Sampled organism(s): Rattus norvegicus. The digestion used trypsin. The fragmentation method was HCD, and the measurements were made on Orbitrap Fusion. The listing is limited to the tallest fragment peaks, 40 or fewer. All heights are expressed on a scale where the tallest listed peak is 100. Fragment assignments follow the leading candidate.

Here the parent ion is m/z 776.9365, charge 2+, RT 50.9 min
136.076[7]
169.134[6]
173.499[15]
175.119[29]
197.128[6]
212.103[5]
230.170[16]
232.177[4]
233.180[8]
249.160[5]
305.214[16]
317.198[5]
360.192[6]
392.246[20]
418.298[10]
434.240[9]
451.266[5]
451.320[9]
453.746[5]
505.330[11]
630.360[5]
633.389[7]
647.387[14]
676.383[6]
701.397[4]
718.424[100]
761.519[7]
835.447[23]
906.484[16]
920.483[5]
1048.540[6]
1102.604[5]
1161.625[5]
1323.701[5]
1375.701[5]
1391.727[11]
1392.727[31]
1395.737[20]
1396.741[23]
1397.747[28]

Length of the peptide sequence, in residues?
11 residues.

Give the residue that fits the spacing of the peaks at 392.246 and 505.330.
Spacing 113.084 -> leucine or isoleucine (L/I), residue mass 113.084.

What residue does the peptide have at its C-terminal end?
Arginine (R).

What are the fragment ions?
136.076 [Imm-Y]; 169.134 [int. PV-CO]; 175.119 [y1]; 197.128 [int. PV]; 305.214 [tag ion]; 360.192 [int. PVY]; 392.246 [b1]; 434.240 [y3-NH3]; 451.266 [y3]; 505.330 [b2]; 630.360 [y5-NH3]; 633.389 [b3]; 647.387 [y5]; 701.397 [y6-NH3]; 718.424 [y6]; 835.447 [b5]; 906.484 [b6]; 920.483 [y8]; 1048.540 [y9]; 1102.604 [b8]; 1161.625 [y10]

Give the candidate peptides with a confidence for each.
[TMTpro]-SIQSDAPVYLR
Match confidence: 99%
Alternative assignments: none in contention